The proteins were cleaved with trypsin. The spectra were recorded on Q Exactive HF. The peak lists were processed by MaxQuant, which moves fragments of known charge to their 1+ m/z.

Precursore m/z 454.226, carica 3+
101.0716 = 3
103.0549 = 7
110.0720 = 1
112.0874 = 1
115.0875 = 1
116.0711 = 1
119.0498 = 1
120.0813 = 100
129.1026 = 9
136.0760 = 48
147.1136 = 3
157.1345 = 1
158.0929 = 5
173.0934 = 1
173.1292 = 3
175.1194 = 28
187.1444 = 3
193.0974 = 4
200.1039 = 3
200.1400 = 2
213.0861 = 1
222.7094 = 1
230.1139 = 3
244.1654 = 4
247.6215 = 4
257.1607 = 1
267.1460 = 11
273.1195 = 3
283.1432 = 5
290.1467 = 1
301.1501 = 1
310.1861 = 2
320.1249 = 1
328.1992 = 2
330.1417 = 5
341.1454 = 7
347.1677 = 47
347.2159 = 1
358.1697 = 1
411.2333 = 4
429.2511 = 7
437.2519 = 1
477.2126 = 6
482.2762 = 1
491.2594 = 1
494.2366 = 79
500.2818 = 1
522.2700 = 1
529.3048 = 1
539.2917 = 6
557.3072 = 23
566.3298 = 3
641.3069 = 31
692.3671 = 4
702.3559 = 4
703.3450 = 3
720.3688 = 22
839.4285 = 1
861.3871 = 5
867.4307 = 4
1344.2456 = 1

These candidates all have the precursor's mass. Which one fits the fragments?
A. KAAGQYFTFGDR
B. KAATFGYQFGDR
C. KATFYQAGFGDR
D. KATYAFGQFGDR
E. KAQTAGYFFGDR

The answer is E. Per candidate, the matched b and y ions number 8 for A, 7 for B, 7 for C, 7 for D and 14 for E.

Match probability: 99%
Annotation: immonium F at 120.0813 | y4 at 494.2366 | immonium Y at 136.0760 | y3 at 347.1677 | y5 at 641.3069 | y1 at 175.1194 | b6 at 557.3072 | b7 at 720.3688 | b4 at 429.2511 | b6-18 at 539.2917 | y4-17 at 477.2126 | y3-17 at 330.1417 | y7 at 861.3871 | y1-17 at 158.0929 | int AQT-18 at 283.1432 | b8 at 867.4307 | y4^2 at 247.6215 | b4-18 at 411.2333 | b7-18 at 702.3559 | immonium Q at 101.0716 | int QT at 230.1139 | y2-17 at 273.1195 | int AQ at 200.1039 | b7-17 at 703.3450 | b2 at 200.1400 | b3-18 at 310.1861 | b3 at 328.1992 | int QTAG at 358.1697 | b5 at 500.2818 | immonium R-17 at 112.0874 | int AQT at 301.1501 | int FGD at 320.1249 | y2 at 290.1467 | b5-18 at 482.2762 | int TA at 173.0934